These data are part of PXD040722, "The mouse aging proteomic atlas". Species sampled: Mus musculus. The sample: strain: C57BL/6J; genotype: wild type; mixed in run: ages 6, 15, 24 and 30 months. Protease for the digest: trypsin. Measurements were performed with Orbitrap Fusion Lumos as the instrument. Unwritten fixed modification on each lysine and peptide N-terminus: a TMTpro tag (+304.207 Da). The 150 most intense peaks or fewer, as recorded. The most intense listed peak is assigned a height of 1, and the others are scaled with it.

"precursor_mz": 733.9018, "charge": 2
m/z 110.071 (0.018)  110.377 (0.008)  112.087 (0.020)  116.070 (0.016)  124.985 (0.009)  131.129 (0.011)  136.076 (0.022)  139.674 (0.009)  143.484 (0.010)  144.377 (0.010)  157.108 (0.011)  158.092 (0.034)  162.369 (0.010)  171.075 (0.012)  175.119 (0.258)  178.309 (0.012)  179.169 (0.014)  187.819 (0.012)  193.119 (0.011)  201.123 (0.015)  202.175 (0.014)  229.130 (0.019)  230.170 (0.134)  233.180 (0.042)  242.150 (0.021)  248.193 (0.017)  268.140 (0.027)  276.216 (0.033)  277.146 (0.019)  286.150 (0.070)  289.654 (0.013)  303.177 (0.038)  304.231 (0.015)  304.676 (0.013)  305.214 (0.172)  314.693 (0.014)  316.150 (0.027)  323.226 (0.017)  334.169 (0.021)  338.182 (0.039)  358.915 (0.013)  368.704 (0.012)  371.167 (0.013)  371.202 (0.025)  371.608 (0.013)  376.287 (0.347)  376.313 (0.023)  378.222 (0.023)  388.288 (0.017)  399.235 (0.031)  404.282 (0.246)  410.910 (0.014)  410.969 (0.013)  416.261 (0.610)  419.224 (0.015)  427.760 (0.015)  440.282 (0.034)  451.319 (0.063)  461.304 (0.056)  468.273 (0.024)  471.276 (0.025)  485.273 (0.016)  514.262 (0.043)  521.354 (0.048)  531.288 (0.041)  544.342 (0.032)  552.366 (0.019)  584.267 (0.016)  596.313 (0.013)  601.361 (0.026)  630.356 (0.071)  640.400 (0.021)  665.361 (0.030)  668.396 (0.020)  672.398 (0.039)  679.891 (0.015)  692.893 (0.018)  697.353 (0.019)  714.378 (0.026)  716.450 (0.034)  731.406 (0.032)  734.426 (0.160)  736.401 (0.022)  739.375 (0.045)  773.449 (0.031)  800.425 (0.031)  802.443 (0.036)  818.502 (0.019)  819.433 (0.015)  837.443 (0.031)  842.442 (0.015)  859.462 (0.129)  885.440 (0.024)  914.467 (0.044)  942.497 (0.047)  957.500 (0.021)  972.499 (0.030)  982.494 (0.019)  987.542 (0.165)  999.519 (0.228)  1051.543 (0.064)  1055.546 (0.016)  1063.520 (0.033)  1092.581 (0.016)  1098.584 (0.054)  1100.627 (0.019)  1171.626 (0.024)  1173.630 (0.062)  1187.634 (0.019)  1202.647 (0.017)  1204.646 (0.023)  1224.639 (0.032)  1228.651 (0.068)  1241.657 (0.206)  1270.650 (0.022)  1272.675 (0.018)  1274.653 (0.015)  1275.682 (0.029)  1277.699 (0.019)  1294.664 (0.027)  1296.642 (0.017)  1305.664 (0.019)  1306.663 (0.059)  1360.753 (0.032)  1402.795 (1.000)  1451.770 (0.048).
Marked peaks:
mz,ion
175.119,y1
303.177,y2
416.261,y3
531.288,y4
630.356,y5
731.406,y6
802.443,y7
859.462,y8
1063.520,y10
404.282,b1
461.304,b2
665.361,b4
736.401,b5
837.443,b6
1051.543,b8
157.108,y1-H2O
158.092,y1-NH3
286.150,y2-NH3
399.235,y3-NH3
514.262,y4-NH3
714.378,y6-NH3
842.442,y8-NH3
942.497,y9-CH4SO
999.519,y10-CH4SO
544.342,b3-CH4SO
601.361,b4-CH4SO
672.398,b5-CH4SO
773.449,b6-CH4SO
819.433,b6-H2O
987.542,b8-CH4SO
1100.627,b9-CH4SO
376.287,a1
316.150,int TVD
112.087,imm R-NH3
305.214,whole tag
Putative peptide: VGM(ox)GATVDIQR
Probability: 99%
Modifications: oxidation on M3 | Chemical formula: C55[13C]7H108N16[15N]2O20S | Matched intensity: 47% | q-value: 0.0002 | Source protein: Ubiquitin-associated domain-containing protein 2 (Ubac2, Q8R1K1) | Protein positions: 233-243 | Measured neutral mass: 1465.789 Da | Order not shown by the fragments: none